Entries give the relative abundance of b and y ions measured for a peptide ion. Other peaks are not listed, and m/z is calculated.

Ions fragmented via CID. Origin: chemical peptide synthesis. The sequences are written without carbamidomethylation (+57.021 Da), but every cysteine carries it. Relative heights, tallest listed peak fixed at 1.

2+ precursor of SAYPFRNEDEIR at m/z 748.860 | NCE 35
288.203 : 0.62 "y2"
417.246 : 0.52 "y3"
418.706 : 0.08 "b7^2+"
532.273 : 0.15 "y4"
588.294 : 0.09 "y9^2+"
661.315 : 0.15 "y5"
669.826 : 0.05 "y10^2+"
705.344 : 0.02 "y11^2+"
722.362 : 0.06 "b6"
775.358 : 0.10 "y6"
836.405 : 0.03 "b7"
965.448 : 0.16 "b8"
1080.474 : 1.00 "b9"
1209.517 : 0.77 "b10"
1322.601 : 0.13 "b11"

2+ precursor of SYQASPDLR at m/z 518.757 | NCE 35
175.119 : 0.02 "y1"
251.103 : 0.22 "b2"
288.203 : 0.19 "y2"
294.161 : 0.02 "y5^2+"
379.161 : 0.23 "b3"
393.709 : 1.00 "y7^2+"
403.230 : 0.01 "y3"
450.198 : 0.35 "b4"
475.241 : 0.03 "y8^2+"
500.283 : 0.58 "y4"
537.230 : 0.24 "b5"
587.315 : 0.57 "y5"
658.352 : 0.84 "y6"
749.310 : 0.07 "b7"
786.410 : 0.38 "y7"
862.394 : 0.02 "b8"

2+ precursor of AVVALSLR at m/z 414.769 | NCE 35
171.113 : 0.40 "b2"
175.119 : 0.04 "y1"
270.181 : 0.26 "b3"
288.203 : 0.08 "y2"
329.716 : 0.44 "y6^2+"
341.218 : 0.24 "b4"
375.235 : 0.36 "y3"
379.250 : 0.03 "y7^2+"
454.302 : 0.27 "b5"
488.319 : 0.41 "y4"
541.334 : 0.07 "b6"
559.356 : 0.54 "y5"
654.419 : 0.01 "b7"
658.425 : 1.00 "y6"

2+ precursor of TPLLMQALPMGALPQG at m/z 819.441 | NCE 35
301.151 : 0.47 "y3"
414.235 : 0.15 "y4"
425.276 : 0.03 "b4"
542.293 : 0.03 "y6"
556.316 : 0.02 "b5"
673.334 : 0.03 "y7"
684.375 : 0.28 "b6"
755.412 : 0.08 "b7"
770.387 : 1.00 "y8"
868.496 : 0.67 "b8"
883.471 : 0.07 "y9"
954.508 : 0.03 "y10"
965.549 : 0.01 "b9"
1082.566 : 0.03 "y11"
1096.589 : 0.07 "b10"
1213.607 : 0.06 "y12"
1224.648 : 0.20 "b12"
1326.691 : 0.03 "y13"
1337.732 : 1.00 "b13"